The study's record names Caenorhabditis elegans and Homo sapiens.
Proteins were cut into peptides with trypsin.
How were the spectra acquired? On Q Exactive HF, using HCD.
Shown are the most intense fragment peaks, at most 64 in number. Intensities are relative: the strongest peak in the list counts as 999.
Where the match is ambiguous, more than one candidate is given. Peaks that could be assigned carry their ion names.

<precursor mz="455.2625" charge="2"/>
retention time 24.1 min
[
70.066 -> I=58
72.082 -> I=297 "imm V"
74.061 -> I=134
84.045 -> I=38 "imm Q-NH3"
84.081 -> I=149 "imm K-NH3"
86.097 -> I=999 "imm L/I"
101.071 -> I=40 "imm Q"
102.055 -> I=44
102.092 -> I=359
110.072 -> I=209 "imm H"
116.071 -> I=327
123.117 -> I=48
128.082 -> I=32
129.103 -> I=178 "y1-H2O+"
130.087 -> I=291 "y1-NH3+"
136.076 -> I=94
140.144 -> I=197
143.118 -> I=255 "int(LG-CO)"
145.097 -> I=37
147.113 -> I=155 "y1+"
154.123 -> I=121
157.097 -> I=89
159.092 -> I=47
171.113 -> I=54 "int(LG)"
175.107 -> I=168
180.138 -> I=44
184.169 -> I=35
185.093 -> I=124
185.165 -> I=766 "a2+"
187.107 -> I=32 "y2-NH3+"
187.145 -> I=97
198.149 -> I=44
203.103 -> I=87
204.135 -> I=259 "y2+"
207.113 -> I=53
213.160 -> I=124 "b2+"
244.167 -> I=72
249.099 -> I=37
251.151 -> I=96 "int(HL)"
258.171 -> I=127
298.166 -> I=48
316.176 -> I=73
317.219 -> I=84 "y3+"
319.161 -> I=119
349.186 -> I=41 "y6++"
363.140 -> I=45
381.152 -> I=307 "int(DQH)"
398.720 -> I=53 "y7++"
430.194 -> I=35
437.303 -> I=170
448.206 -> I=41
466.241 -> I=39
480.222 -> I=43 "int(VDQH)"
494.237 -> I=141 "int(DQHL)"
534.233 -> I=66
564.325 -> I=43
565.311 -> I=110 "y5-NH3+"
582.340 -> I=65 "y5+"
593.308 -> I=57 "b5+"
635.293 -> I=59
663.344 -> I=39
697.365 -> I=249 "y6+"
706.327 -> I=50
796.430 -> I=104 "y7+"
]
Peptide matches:
- LVDQHLGK (confidence 99%)
Intensity explained: 61% | Cleavages seen: 6 of 7 | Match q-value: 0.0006 | Protein: Myosin-4 (unc-54, P02566) | Residues whose order the peaks leave open: Q4-H5